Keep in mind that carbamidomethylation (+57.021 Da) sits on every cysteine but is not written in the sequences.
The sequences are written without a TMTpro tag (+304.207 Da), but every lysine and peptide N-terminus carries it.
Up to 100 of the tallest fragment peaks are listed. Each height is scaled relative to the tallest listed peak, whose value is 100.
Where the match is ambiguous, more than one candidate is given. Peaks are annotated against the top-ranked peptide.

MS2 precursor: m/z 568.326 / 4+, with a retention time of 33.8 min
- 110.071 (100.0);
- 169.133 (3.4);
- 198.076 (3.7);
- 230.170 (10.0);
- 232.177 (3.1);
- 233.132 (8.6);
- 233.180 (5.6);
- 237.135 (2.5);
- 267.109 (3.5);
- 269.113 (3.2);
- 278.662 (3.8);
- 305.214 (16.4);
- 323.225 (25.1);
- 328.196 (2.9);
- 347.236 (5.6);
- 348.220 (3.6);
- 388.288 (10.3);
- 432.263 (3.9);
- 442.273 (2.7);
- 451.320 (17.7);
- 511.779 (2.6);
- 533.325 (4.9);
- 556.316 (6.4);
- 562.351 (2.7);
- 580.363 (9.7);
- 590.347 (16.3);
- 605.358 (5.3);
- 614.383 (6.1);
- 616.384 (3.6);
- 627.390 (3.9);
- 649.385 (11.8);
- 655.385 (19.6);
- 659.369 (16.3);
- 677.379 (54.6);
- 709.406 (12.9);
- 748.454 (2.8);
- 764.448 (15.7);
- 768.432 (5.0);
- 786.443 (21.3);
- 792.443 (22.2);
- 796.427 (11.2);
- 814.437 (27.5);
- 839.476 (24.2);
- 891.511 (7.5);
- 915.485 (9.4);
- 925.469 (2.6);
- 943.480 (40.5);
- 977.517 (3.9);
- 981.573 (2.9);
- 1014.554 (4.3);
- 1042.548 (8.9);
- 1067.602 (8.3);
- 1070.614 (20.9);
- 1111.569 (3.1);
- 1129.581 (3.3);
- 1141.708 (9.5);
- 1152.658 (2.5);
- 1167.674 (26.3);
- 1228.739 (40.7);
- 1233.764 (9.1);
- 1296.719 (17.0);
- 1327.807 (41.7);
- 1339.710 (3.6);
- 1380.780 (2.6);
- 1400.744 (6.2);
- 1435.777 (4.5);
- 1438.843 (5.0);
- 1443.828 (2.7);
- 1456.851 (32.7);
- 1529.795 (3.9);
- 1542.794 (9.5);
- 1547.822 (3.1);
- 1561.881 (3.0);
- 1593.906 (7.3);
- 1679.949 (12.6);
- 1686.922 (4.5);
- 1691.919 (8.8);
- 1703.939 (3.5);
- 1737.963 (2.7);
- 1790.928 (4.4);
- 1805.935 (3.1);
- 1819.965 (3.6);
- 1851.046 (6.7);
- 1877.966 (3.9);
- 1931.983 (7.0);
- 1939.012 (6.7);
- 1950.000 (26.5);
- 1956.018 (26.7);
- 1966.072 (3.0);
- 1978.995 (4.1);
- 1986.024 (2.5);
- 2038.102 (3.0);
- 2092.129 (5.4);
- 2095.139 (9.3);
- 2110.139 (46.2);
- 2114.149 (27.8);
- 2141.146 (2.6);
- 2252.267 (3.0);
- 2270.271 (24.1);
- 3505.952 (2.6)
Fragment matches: 451.320 is y1 +K; 580.363 is y2 +E; 709.406 is y3 +E; 1141.708 is y4 +K; 1228.739 is y5 +S; 1327.807 is y6 +V; 1456.851 is y7 +E; 1593.906 is y8 +H; 1737.963 is y10 +GS; 1851.046 is y11 +L; 533.325 is b2 +DL; 590.347 is b3 +G; 677.379 is b4 +S; 814.437 is b5 +H; 943.480 is b6 +E; 1042.548 is b7 +V; 1129.581 is b8 +S; 1561.881 is b9 +K; 1819.965 is b11 +EE; 1438.843 is y7-18; 659.369 is b4-18; 796.427 is b5-18; 925.469 is b6-18; 1111.569 is b8-18; 562.351 is a3; 649.385 is a4; 786.443 is a5; 915.485 is a6; 1014.554 is a7; 2270.271 is precursor; 267.109 is internal-HE; 748.454 is internal-EVSK; 110.071 is imm H; 305.214 is cleaved tag
Plausible peptides:
1) DLGSHEVSKEEK 99%
PTMs: only the fixed ones
Chemical formula: C80[13C]21H167N19[15N]6O32
Calculated mass: 2269.2736 Da
Explained intensity: 51%
Bonds covered: 11 of 11
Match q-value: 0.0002
Precursor neutral mass: 2269.275 Da

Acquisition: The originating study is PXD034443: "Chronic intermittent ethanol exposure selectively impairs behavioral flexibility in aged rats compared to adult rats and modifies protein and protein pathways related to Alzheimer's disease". Sample origin: Rattus norvegicus. Recorded for this sample: material: hippocampus; time: aged (70 weeks old at start); tmt mix: ethanol gavage and water gavage rats; fraction: 21. Peptides were produced with trypsin as the protease. The data come from Q Exactive HF.